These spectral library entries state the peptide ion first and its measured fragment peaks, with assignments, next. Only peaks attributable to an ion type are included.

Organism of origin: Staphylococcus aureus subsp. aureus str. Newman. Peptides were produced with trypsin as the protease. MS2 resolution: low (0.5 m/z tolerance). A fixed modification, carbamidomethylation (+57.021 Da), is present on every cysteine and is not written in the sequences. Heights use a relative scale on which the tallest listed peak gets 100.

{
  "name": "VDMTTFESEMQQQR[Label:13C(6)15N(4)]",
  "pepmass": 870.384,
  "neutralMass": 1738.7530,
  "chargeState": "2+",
  "peaks": [[441.35, 27, "y3"], [569.36, 49, "y4"], [570.31, 13, "y4 isotope"], [647.59, 21, "y10^2"], [677.44, 18, "b6-18"], [698.07, 17, "y11^2"], [700.34, 68, "y5"], [701.43, 17, "y5 isotope"], [824.24, 34, "b7"], [829.38, 36, "y6"], [861.60, 36, "p-18^2"], [916.49, 100, "y7"], [917.55, 25, "y7 isotope"], [1040.42, 15, "b9"], [1045.60, 90, "y8"], [1046.59, 34, "y8 isotope"], [1171.66, 37, "b10"], [1192.60, 59, "y9"], [1193.70, 30, "y9 isotope"], [1293.77, 15, "y10"], [1299.60, 22, "b11"]]
}
Confidence: 99%